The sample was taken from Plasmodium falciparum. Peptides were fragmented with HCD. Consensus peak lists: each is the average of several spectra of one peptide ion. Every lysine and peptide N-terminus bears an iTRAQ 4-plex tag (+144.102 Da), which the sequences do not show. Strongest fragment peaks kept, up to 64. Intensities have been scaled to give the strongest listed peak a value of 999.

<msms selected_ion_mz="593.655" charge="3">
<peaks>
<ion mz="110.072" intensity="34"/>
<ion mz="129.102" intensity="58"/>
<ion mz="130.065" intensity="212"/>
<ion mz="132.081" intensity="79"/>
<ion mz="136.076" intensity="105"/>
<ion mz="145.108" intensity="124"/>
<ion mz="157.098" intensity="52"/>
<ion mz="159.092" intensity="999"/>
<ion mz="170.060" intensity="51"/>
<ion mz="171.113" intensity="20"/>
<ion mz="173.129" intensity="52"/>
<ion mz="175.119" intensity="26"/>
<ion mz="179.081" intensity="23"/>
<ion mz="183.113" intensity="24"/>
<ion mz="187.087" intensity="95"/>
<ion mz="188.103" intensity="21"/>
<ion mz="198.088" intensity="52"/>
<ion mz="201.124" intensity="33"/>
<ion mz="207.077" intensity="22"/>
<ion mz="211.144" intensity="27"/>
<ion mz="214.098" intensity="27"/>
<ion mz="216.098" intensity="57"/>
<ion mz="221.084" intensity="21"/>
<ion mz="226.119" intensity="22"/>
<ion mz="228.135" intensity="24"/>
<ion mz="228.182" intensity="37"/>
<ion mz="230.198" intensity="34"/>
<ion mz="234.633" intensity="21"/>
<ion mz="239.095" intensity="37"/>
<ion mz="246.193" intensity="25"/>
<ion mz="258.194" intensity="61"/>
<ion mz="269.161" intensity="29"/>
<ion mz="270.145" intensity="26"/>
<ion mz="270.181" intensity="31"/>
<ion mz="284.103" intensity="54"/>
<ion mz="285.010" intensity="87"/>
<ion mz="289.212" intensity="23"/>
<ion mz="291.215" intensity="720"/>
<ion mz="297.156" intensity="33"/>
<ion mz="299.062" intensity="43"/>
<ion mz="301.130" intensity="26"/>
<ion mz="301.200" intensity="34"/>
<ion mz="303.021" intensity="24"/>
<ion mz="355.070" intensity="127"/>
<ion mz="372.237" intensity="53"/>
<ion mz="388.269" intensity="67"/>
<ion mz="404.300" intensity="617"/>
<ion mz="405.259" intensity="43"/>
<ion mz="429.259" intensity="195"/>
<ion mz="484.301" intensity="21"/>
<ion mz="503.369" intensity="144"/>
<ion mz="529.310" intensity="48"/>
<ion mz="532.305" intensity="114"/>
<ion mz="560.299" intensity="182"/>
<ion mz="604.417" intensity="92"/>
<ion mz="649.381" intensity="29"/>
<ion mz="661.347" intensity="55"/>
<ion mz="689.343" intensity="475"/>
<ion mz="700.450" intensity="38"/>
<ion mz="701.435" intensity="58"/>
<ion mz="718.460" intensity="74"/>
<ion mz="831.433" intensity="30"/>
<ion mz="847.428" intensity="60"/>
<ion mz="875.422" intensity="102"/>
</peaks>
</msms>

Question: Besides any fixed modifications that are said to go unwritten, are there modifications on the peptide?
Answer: No modifications to list.

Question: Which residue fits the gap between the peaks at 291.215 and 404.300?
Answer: The gap comes to 113.085. The residue that fits is leucine or isoleucine (L/I), residue mass 113.084.

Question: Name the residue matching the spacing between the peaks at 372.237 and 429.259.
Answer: Here the gap is 57.022, a match for glycine (G) with its residue mass of 57.021.

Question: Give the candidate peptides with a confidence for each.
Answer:
1. LNGMEWWNTVIK - 0.99

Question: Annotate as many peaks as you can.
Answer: 145.108 intact tag; 159.092 Imm-W; 173.129 TV-CO internal; 183.113 TV-H2O internal; 188.103 NT-CO internal; 198.088 NT-H2O internal; 201.124 TV internal; 216.098 NT internal; 230.198 a1+; 258.194 b1+; 291.215 y1+; 301.130 WN internal; 372.237 b2+; 404.300 y2+; 429.259 b3+; 503.369 y3+; 532.305 a4+; 560.299 b4+; 604.417 y4+; 661.347 a5+; 689.343 b5+; 700.450 y5-H2O+; 701.435 y5-NH3+; 718.460 y5+; 847.428 a6+; 875.422 b6+

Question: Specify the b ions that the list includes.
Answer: b1, b2, b3, b4, b5 and b6.

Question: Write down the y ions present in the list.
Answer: y1, y2, y3, y4 and y5.

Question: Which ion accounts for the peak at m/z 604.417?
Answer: The annotation at m/z 604.417 is y4+, which stands for the last 4 residues (TVIK), charge 1+.